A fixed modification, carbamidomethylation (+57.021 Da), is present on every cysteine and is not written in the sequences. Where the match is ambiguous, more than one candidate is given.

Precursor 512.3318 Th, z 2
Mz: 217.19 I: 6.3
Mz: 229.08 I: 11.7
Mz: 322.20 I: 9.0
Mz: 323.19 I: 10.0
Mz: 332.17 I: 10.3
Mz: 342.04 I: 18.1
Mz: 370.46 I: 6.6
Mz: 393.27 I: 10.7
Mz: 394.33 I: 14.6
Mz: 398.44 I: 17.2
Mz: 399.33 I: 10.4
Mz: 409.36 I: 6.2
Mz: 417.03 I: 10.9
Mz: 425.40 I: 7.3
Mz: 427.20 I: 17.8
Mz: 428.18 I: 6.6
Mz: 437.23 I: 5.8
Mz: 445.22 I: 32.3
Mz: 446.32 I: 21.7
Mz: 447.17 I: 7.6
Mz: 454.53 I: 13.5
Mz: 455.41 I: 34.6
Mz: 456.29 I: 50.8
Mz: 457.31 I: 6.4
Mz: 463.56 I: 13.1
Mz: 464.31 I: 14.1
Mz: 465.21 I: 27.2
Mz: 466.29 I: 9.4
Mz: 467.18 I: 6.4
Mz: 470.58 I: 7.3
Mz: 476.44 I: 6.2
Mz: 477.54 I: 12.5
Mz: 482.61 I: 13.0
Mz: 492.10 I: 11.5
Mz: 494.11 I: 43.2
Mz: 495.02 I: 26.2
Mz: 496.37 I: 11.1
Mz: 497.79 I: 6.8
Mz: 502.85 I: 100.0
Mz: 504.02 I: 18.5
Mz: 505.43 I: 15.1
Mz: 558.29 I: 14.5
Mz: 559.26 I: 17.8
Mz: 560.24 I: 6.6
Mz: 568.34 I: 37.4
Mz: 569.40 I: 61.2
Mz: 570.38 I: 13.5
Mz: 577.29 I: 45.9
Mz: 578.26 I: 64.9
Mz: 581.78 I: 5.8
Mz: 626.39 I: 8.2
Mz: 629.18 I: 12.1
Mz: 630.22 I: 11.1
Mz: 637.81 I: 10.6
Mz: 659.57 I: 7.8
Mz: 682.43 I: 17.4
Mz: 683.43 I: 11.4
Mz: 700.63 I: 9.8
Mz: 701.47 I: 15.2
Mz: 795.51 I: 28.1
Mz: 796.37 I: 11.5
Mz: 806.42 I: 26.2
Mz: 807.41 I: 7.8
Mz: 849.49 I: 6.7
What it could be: {"LDLILPALR": "very strong, 99%"}
Modified residues: none | Explained intensity: 35% | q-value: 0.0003 | Protein match: ATP-dependent (S)-NAD(P)H-hydrate dehydratase (KP509_29G006600, A0A8T2R4B5) | Location: 10-18 | Precursor neutral mass: 1022.649 Da
Fragment matches:
| m/z | ion |
|---|---|
| 502.85 | prec-H2O²⁺ |
| 569.40 | y5 |
| 456.29 | y4 |
| 568.34 | b5 |
| 455.41 | b4 |
| 795.51 | y7 |
| 682.43 | y6 |
| 398.44 | y7²⁺ |
| 570.38 | y5+i |
| 229.08 | b2 |
| 796.37 | y7+i |
| 849.49 | b8 |
| 457.31 | y4+i |
| 437.23 | b4-H2O |

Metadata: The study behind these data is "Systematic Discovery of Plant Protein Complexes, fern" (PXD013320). Sample source (organism): Ceratopteris richardii. Recorded for this sample: run type: fraction series; material: frond extract; extract: native extract, size exclusion chromatography. Digestion of the proteins employed trypsin. MS instrument: Orbitrap Fusion. Fragment tolerance: 0.5 m/z.